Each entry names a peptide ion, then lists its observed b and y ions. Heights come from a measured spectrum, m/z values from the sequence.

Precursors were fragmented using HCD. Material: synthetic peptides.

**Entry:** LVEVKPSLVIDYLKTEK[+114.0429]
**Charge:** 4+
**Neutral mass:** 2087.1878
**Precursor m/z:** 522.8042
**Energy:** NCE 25
peak;m/z;Abund;ion
1;1193.714;20;b11
2;1123.599;110;y8
3;1010.515;390;y7
4;965.603;130;b9
5;895.488;220;y6
6;874.004;30;y14^2+
7;866.535;210;b8
8;824.469;50;y13^2+
9;760.422;160;y12^2+
10;753.451;450;b7
11;735.434;270;b13^2+
12;732.425;370;y5
13;678.892;20;b12^2+
14;659.042;849;y16^3+
15;626.019;929;y15^3+
16;619.341;340;y4
17;611.838;70;y9^2+
18;597.361;80;b11^2+
19;583.005;190;y14^3+
20;562.303;360;y8^2+
21;549.982;50;y13^3+
22;507.284;30;y12^3+
23;505.761;210;y7^2+
24;491.246;100;y3
25;483.305;50;b9^2+
26;448.248;170;y6^2+
27;441.271;50;b4
28;433.771;70;b8^2+
29;408.227;30;y9^3+
30;390.198;30;y2
31;377.229;70;b7^2+
32;375.205;40;y8^3+
33;366.716;30;y5^2+
34;342.202;100;b3
35;261.156;240;y1
36;213.160;999;b2
END

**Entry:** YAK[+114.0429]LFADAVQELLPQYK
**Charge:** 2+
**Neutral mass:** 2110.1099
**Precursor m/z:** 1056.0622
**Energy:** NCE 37
peak;m/z;Abund;ion
1;1634.879;20;y14
2;1521.795;50;y13
3;1374.726;40;y12
4;1303.689;20;y11
5;1188.662;30;y10
6;1117.625;30;y9
7;1093.568;20;b9
8;1018.557;40;y8
9;994.499;30;b8
10;890.498;30;y7
11;808.435;20;b6
12;761.456;30;y6
13;737.398;30;b5
14;648.372;140;y5
15;590.330;100;b4
16;535.287;999;y4
17;477.246;420;b3
18;438.235;40;y3
19;310.176;230;y2
20;235.108;30;b2
21;147.113;30;y1
END

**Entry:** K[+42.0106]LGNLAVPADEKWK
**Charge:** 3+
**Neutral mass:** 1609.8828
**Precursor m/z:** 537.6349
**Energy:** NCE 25
peak;m/z;Abund;ion
1;972.515;40;y8
2;873.446;799;y7
3;776.394;70;y6
4;738.451;90;b7
5;720.896;10;y13^2+
6;705.357;60;y5
7;664.354;70;y12^2+
8;639.382;480;b6
9;590.330;30;y4
10;568.345;270;b5
11;486.761;80;y8^2+
12;461.287;20;y3
13;455.261;70;b4
14;437.227;999;y7^2+
15;369.729;30;b7^2+
16;341.218;20;b3
17;333.192;20;y2
18;320.195;180;b6^2+
19;284.676;20;b5^2+
20;284.197;50;b2
21;147.113;20;y1
END

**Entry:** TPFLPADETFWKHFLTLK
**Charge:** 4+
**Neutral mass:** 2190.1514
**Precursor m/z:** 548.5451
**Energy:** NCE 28
peak;m/z;Abund;ion
1;1072.630;40;y8
2;972.467;40;b9
3;923.499;60;y15^2+
4;886.551;70;y7
5;871.420;100;b8
6;866.956;599;y14^2+
7;818.430;180;y13^2+
8;785.888;20;b13^2+
9;782.912;420;y12^2+
10;758.456;170;y6
11;742.377;260;b7
12;725.398;280;y11^2+
13;697.375;120;y17^3+
14;682.356;30;b17^3+
15;660.877;589;y10^2+
16;627.350;190;b6
17;621.397;110;y5
18;616.001;120;y15^3+
19;610.353;460;y9^2+
20;578.307;999;y14^3+
21;556.313;100;b5
22;536.819;250;y8^2+
23;524.261;30;b13^3+
24;522.277;100;y12^3+
25;483.934;110;y11^3+
26;474.329;80;y4
27;459.260;609;b4
28;443.779;60;y7^2+
29;440.920;160;y10^3+
30;407.238;60;y9^3+
31;379.732;50;y6^2+
32;361.245;80;y3
33;358.215;150;y8^3+
34;346.176;210;b3
35;311.202;40;y5^2+
36;260.197;40;y2
37;199.108;220;b2
38;147.113;100;y1
END

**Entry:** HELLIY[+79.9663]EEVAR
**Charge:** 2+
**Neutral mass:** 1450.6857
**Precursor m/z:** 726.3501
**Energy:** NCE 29
peak;m/z;Abund;ion
1;1314.634;260;y10
2;1206.544;40;b9
3;1185.592;999;y9
4;1107.476;30;b8
5;1072.507;739;y8
6;959.423;490;y7
7;846.339;370;y6
8;606.361;120;b5
9;536.757;30;y8^2+
10;493.277;250;b4
11;474.267;30;y4
12;380.193;390;b3
13;345.224;30;y3
14;267.109;859;b2
15;246.156;40;y2
16;175.119;290;y1
END

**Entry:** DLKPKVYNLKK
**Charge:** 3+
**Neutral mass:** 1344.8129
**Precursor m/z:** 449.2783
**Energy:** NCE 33
peak;m/z;Abund;ion
1;1071.620;10;b9
2;989.614;60;y8
3;892.561;60;y7
4;764.466;180;y6
5;681.429;30;b6
6;665.398;280;y5
7;600.361;30;b10^2+
8;582.361;50;b5
9;559.358;450;y9^2+
10;536.313;10;b9^2+
11;502.335;170;y4
12;495.311;999;y8^2+
13;454.266;20;b4
14;446.784;90;y7^2+
15;388.292;90;y3
16;382.737;60;y6^2+
17;357.213;30;b3
18;341.218;70;b6^2+
19;333.203;80;y5^2+
20;275.208;170;y2
21;251.671;10;y4^2+
22;229.118;110;b2
23;147.113;430;y1
END

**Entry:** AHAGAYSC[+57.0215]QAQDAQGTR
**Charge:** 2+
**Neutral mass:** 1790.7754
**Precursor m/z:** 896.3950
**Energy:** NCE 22
peak;m/z;Abund;ion
1;1617.671;140;b16
2;1583.687;829;y15
3;1512.650;539;y14
4;1459.602;260;b14
5;1384.591;589;y12
6;1260.506;390;b12
7;1221.528;819;y11
8;1145.479;160;b11
9;1134.496;320;y10
10;1017.421;190;b10
11;974.465;190;y9
12;946.384;260;b9
13;860.876;310;y16^2+
14;846.406;320;y8
15;792.347;999;y15^2+
16;775.369;150;y7
17;658.294;240;b7
18;647.311;160;y6
19;571.262;420;b6
20;532.284;490;y5
21;408.199;470;b5
22;337.162;140;b4
23;333.188;150;y3
24;280.140;400;b3
25;209.103;729;b2
END

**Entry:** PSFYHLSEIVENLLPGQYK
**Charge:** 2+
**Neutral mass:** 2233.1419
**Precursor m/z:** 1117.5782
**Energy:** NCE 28
peak;m/z;Abund;ion
1;1642.848;172;b14
2;1602.874;34;y14
3;1529.763;69;b13
4;1489.790;138;y13
5;1416.679;34;b12
6;1273.715;69;y11
7;1173.594;69;b10
8;1160.631;103;y10
9;1074.526;138;b9
10;1061.563;103;y9
11;961.441;103;b8
12;932.520;69;y8
13;870.470;103;y15^2+
14;832.399;69;b7
15;745.367;207;b6
16;705.393;138;y6
17;632.283;138;b5
18;592.309;999;y5
19;310.176;34;y2
END

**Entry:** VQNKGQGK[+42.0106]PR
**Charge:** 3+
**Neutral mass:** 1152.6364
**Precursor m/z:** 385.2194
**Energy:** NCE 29
peak;m/z;Abund;ion
1;812.474;110;y7
2;684.379;999;y6
3;627.357;380;y5
4;527.791;100;y9^2+
5;499.299;490;y4
6;463.762;410;y8^2+
7;406.741;360;y7^2+
8;272.172;170;y2
9;228.134;140;b2
10;175.119;440;y1
END

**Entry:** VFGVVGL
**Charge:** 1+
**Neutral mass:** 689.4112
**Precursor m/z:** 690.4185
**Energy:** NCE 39
peak;m/z;Abund;ion
1;559.324;10;b6
2;502.302;20;b5
3;403.234;330;b4
4;304.166;999;b3
5;288.192;90;y3
6;247.144;340;b2
7;189.123;50;y2
8;132.102;30;y1
END

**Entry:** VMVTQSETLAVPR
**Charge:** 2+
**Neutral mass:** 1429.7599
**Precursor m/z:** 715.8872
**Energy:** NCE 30
peak;m/z;Abund;ion
1;1331.699;30;y12
2;1200.658;460;y11
3;1101.590;999;y10
4;1000.542;460;y9
5;872.484;919;y8
6;785.452;270;y7
7;656.409;280;y6
8;646.323;20;b6
9;559.291;30;b5
10;555.361;130;y5
11;551.299;30;y10^2+
12;500.775;30;y9^2+
13;442.277;220;y4
14;431.232;70;b4
15;371.240;190;y3
16;330.185;160;b3
17;272.172;549;y2
18;231.116;849;b2
19;175.119;50;y1
END

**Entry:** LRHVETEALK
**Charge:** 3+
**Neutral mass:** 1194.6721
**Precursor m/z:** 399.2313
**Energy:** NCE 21
peak;m/z;Abund;ion
1;936.490;200;b8
2;690.367;400;y6
3;561.324;599;y5
4;468.749;999;b8^2+
5;433.230;400;b7^2+
6;407.251;799;b3
7;395.221;200;y7^2+
8;318.185;799;b5^2+
9;147.113;400;y1
END